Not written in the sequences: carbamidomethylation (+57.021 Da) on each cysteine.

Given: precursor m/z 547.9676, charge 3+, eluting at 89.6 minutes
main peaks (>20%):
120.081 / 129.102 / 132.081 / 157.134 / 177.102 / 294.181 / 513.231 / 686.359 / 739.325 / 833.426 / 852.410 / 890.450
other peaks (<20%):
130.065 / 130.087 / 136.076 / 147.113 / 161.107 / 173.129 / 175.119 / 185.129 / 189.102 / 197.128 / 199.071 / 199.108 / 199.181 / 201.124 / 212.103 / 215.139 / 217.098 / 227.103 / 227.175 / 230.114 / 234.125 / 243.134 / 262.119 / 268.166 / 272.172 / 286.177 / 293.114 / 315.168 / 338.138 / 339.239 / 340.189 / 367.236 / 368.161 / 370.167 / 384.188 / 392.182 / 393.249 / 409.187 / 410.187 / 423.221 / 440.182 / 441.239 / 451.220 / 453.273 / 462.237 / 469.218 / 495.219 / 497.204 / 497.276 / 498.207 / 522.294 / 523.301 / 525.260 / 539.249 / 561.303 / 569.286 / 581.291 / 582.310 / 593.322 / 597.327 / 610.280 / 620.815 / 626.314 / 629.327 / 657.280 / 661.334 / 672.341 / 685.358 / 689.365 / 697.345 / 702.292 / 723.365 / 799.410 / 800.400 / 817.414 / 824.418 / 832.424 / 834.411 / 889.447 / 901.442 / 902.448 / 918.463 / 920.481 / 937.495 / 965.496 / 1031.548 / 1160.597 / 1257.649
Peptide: ALTVPELTQQVFD[-18.0106]AK, probability 0.90
Chemical formula: C75H120N18O23; Precursor error: +2.2 ppm; Intensity explained: 28%; Protein: Tubulin beta chain (TUBB, P07437); Protein positions: 283-297; Organism: Homo sapiens
Peaks accounted for:
147.113  y1
315.168  y3
462.237  y4
561.303  y5
689.365  y6
817.414  y7
918.463  y8
1031.548  y9
1160.597  y10
1257.649  y11
629.327  y11^2
185.129  b2
286.177  b3
129.102  y1-18
130.087  y1-17
201.124  y2-17
672.341  y6-17
799.410  y7-18
800.400  y7-17
901.442  y8-17
451.220  y8-17^2
620.815  y11-17^2
268.166  b3-18
367.236  b4-18
593.322  b6-18
157.134  a2
340.189  int(PEL)
120.081  Imm-F

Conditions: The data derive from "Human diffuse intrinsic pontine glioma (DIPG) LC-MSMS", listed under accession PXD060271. This one is from Homo sapiens. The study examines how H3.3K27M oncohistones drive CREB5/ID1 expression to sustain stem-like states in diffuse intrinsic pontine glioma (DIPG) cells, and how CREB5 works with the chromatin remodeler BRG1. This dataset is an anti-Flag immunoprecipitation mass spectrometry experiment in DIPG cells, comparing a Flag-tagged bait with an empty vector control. Whole cell lysates pulled down with anti-Flag affinity gel; eluates run on SDS-PAGE, Coomassie-stained, all bands excised and in-gel digested; LC-MS/MS on Q Exactive HF; proteins searched against human UniProt at 1% FDR. The digestion used trypsin. The instrument was Q Exactive HF, and the fragmentation method was HCD.